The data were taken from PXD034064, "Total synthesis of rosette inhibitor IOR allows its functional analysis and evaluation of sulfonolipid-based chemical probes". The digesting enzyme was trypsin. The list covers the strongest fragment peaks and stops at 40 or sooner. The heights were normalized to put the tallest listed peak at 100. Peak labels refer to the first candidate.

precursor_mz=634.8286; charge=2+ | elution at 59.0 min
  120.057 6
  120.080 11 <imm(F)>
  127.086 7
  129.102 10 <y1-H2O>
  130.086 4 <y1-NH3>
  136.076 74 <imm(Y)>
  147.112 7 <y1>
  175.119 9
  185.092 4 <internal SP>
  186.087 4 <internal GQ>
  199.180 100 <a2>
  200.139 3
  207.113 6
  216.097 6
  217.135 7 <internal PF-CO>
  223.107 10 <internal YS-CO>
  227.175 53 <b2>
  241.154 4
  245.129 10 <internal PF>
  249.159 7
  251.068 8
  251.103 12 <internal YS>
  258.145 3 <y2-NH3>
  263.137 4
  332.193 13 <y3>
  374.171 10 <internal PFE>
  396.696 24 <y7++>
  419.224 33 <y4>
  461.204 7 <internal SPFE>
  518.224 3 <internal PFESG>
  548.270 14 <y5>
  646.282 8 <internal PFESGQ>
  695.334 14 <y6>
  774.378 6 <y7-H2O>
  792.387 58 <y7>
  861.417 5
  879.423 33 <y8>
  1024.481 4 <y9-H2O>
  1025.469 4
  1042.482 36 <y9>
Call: LLYSPFESGQK
ID confidence: confident, 99%
Modified residues: none
Theoretical neutral mass: 1267.6449 Da
Error: -1.7 ppm
Cleavages seen: 8 of 10
Protein: Pyruvate carboxylase (PTSG_12562, F2UEH3)
Residues whose order the peaks leave open: G9-Q10